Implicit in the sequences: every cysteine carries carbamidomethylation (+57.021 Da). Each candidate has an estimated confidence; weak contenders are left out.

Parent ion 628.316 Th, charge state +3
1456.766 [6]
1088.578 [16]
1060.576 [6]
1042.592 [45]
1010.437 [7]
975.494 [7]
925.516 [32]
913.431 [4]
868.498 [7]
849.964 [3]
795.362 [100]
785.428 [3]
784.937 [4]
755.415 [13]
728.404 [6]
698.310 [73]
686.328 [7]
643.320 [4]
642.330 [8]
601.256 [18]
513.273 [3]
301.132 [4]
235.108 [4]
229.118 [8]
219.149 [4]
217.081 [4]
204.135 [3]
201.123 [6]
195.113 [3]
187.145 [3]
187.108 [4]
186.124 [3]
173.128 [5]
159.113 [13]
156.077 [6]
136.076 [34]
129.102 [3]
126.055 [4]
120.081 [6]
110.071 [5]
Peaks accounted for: y1+ = 156.077; y6+ = 601.256; y6++ = 301.132; y7+ = 698.310; y8+ = 795.362; b5+ = 642.330; b6+ = 755.415; b7+ = 868.498; b8+ = 925.516; b9+ = 1088.578; a9+ = 1060.576; int(PP) = 195.113; int(VE-CO) = 201.123; int(VE) = 229.118; imm H = 110.071; imm Y = 136.076
Matches:
1. YIHVELIGYPPPSSSSH [confident]
Mods: none
Chemical formula: C87H127N21O26
Calculated monoisotopic mass: 1881.9261 Da
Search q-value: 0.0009
Protein: E3 ubiquitin-protein ligase HERC2 (HERC2, O95714)
Residues: 2622-2638
Neutral mass: 1881.926 Da
Specificity: one end was not made by the enzyme

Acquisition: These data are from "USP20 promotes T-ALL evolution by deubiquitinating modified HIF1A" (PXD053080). The sample originates from Homo sapiens. Enzyme: trypsin. The instrument in this experiment was Orbitrap Exploris 480. Multiply charged fragments may be listed at their singly charged m/z, since the data were charge-deconvoluted.